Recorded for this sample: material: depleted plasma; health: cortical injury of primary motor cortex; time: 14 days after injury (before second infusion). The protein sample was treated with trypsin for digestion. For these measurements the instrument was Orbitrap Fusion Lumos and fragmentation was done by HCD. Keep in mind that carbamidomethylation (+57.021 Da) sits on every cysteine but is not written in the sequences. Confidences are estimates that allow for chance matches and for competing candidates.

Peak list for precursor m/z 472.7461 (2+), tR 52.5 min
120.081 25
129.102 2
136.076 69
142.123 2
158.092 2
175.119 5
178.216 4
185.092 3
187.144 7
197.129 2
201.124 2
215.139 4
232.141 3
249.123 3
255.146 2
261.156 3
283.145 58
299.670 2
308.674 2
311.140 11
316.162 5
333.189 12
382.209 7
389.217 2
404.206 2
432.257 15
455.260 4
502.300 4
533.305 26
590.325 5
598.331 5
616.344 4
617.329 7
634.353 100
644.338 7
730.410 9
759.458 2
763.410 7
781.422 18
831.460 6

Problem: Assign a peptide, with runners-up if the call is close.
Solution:
1) YFTTVTGR (prob. 0.99)

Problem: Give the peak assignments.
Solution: imm F = 120.081, imm Y = 136.076, y1-NH3 = 158.092, y1 = 175.119, internal TV = 201.124, y2 = 232.141, internal FT = 249.123, a2 = 283.145, y6-H2O²⁺ = 308.674, b2 = 311.140, y3-NH3 = 316.162, y3 = 333.189, y7-H2O²⁺ = 382.209, y4 = 432.257, y5 = 533.305, y6-H2O = 616.344, y6-NH3 = 617.329, y6 = 634.353, y7-H2O = 763.410, y7 = 781.422

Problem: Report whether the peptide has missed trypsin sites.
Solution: None present.

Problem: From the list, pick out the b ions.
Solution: b2.